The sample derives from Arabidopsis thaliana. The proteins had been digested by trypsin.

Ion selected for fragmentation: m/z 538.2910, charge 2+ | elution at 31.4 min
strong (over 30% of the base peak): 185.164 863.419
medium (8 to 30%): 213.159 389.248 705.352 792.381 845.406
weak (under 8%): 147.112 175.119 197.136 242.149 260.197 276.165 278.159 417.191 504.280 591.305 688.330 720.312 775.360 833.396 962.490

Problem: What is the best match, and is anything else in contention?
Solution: LVASNSDITR
Certainty: 99%

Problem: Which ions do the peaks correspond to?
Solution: 863.419 = y8, 185.164 = a2, 792.381 = y7, 213.159 = b2, 705.352 = y6, 845.406 = y8-H2O, 389.248 = y3, 962.490 = y9, 591.305 = y5, 175.119 = y1, 775.360 = y7-NH3, 504.280 = y4, 688.330 = y6-NH3, 276.165 = y2

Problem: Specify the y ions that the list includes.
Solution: y1, y2, y3, y4, y5, y6, y7, y8 and y9.

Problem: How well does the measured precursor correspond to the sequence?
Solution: Referenced to the computed m/z of 538.2907, the error is +0.5 ppm.

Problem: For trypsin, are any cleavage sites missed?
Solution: Zero.